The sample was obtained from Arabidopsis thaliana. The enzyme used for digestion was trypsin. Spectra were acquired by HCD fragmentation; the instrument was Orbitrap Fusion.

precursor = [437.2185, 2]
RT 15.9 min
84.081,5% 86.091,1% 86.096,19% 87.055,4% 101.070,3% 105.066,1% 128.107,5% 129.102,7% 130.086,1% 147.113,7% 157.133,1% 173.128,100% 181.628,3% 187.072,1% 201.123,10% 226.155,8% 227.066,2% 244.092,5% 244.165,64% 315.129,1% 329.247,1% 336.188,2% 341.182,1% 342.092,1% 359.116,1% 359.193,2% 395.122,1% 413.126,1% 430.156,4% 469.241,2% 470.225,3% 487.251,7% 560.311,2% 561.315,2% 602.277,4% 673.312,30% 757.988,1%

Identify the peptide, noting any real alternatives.
* SIADQDPK, probability 99%

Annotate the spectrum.
y1 = 147.113, y2 = 244.165, y3 = 359.193, y4 = 487.251, y5 = 602.277, y6 = 673.312, b2 = 201.123, y1-H2O = 129.102, y1-NH3 = 130.086, y2-H2O = 226.155, y3-H2O = 341.182, y4-H2O = 469.241, y4-NH3 = 470.225, a2 = 173.128, int. AD = 187.072, int. DQ = 244.092, int. ADQ = 315.129, int. ADQD = 430.156, immonium K-NH3 = 84.081, immonium L/I = 86.096, immonium Q = 101.070

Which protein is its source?
Synaptotagmin-1 (SYT1, Q9SKR2), residues 43 to 50 (shared; other genes: 3).

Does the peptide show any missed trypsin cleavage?
None.

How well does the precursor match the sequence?
theoretical_mz=437.2193; error=-1.7 ppm.